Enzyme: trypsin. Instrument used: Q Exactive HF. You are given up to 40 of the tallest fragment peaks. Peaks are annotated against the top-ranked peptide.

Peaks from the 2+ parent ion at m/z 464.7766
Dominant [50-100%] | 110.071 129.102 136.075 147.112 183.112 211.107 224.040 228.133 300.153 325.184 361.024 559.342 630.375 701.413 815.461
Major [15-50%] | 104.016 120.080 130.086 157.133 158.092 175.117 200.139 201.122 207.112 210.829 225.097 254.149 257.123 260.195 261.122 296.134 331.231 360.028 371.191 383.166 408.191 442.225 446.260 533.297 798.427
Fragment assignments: 701.413 [y7]; 228.133 [b2]; 147.112 [y1]; 815.461 [y8]; 129.102 [y1-H2O]; 559.342 [y5]; 300.153 [internal ALD]; 211.107 [b2-NH3]; 630.375 [y6]; 130.086 [y1-NH3]; 331.231 [y3]; 260.195 [y2]; 371.191 [internal AALD]; 446.260 [y4]; 798.427 [y8-NH3]; 200.139 [a2]; 257.123 [internal NAA]
Match: LNAALDAIK
Confidence: confident, 99%
Chemical formula: C41H73N11O13
Calculated monoisotopic mass: 927.5389 Da
Precursor mass error: -0.3 ppm
Bond coverage: 8 of 8
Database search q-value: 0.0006
Precursor neutral mass: 927.539 Da
Residues the ladder does not order: none